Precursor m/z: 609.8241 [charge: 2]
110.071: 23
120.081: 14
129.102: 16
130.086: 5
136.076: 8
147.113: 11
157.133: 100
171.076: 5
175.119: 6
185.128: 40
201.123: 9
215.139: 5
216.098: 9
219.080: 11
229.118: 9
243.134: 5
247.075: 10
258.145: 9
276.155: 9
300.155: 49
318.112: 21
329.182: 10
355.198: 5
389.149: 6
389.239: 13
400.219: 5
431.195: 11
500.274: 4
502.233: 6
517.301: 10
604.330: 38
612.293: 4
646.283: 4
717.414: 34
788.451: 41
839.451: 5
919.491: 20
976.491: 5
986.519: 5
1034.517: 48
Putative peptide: ALDMALSQIEK
ID confidence: firm, 99%
Other possibilities: -
Theoretical neutral mass: 1217.6326 Da | Precursor error: +0.9 ppm | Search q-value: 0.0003 | Observed mass: 1217.634 Da | Order not fixed by the main ion series: A1-L2
Marked peaks: 129.10 = y1-18; 130.09 = y1-17; 147.11 = y1; 157.13 = a2; 185.13 = b2; 201.12 = internal LS; 215.14 = internal IE-28; 216.10 = internal SQ; 219.08 = internal DM-28; 229.12 = internal LD; 243.13 = internal IE; 247.08 = internal DM; 258.15 = y2-18; 276.16 = y2; 300.16 = b3; 318.11 = internal DMA; 329.18 = internal LSQ; 389.24 = y3; 400.22 = internal ALSQ; 431.20 = b4; 500.27 = y4-17; 502.23 = b5; 517.30 = y4; 604.33 = y5; 717.41 = y6; 788.45 = y7; 919.49 = y8; 1034.52 = y9

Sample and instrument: Digestion: trypsin. Tandem mass spectra were obtained on Orbitrap Exploris 480 by means of HCD fragmentation.